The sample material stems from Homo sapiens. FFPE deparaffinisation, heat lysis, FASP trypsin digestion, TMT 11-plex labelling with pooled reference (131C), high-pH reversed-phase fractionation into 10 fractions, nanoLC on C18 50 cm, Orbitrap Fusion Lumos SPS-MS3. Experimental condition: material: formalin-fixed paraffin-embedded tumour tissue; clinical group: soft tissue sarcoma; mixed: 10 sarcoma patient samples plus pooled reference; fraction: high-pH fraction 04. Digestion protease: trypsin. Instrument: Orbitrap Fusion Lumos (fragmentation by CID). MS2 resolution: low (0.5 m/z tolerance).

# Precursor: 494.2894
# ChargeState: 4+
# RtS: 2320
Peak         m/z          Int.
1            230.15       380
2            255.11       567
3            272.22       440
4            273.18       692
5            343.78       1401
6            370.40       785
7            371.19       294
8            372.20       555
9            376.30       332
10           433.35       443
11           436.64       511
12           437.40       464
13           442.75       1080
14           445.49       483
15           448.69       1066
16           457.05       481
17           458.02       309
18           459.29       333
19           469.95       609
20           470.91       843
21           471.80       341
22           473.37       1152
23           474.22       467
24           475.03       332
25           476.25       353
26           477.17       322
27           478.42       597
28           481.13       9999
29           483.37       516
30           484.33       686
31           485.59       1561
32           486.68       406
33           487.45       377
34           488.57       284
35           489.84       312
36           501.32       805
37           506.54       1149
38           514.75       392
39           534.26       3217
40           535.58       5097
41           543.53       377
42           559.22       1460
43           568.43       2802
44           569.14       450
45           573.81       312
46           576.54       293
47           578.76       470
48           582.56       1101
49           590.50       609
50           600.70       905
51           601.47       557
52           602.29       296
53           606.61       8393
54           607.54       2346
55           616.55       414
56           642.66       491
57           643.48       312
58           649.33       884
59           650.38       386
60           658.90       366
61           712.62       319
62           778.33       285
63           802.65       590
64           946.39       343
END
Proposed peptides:
1) (tmt)-AAE(me)K(tmt)RPAEDYVPR	50%
2) (tmt)-AAEK(tmt)R(me)PAEDYVPR	35%
The doubt is over which residue is modified.
Measured neutral mass: 1973.128 Da
Labelled peaks under the best match: 272.22 -> y2, 273.18 -> a1, 372.20 -> b2, 442.75 -> b8^3, 481.13 -> b9^3, 534.26 -> y4, 535.58 -> b10^3, 568.43 -> b11^3, 600.70 -> b12^3, 649.33 -> y5, 650.38 -> y5+i, 778.33 -> y6, 946.39 -> y8